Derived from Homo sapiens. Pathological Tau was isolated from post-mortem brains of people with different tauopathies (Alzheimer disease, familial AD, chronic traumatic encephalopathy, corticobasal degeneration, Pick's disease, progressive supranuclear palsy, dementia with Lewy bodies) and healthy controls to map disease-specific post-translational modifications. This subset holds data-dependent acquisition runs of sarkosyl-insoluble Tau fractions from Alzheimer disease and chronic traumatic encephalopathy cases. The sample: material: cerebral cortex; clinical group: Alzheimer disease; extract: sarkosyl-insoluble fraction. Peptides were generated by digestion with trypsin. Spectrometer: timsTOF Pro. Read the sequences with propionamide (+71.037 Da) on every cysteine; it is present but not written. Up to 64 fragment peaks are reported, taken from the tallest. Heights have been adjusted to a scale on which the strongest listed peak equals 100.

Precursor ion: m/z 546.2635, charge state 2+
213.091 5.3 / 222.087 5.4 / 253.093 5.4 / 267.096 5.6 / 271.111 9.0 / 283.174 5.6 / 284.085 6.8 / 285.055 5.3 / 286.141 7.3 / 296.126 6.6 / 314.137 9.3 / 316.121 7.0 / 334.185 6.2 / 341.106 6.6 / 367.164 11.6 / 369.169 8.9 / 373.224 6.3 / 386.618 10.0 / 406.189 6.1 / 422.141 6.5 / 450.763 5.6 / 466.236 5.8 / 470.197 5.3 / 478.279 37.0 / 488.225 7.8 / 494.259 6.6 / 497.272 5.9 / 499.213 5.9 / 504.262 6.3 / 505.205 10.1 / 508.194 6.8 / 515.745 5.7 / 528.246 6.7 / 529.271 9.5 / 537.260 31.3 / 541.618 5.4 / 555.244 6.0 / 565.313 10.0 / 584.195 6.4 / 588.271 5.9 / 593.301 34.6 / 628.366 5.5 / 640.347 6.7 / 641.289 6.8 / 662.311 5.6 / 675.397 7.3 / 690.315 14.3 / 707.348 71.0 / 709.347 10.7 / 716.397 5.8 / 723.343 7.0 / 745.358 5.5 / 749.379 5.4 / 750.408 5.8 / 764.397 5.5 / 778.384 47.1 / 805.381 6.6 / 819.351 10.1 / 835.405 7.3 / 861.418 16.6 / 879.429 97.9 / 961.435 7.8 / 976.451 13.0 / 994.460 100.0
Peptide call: PDTANDGFVR - 99%
Modified residues: none; Elemental formula: C46H70N14O17; Precursor error: +7.4 ppm; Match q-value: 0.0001; Order not fixed by the main ion series: G7-R10
Annotated peaks: 213.09 = b2 | 286.14 = a3 | 296.13 = b3-H2O | 314.14 = b3 | 367.16 = b4-H2O | 478.28 = y4 | 499.21 = b5 | 537.26 = prec-H2O++ | 593.30 = y5 | 690.32 = y6-NH3 | 707.35 = y6 | 778.38 = y7 | 861.42 = y8-H2O | 879.43 = y8 | 976.45 = y9-H2O | 994.46 = y9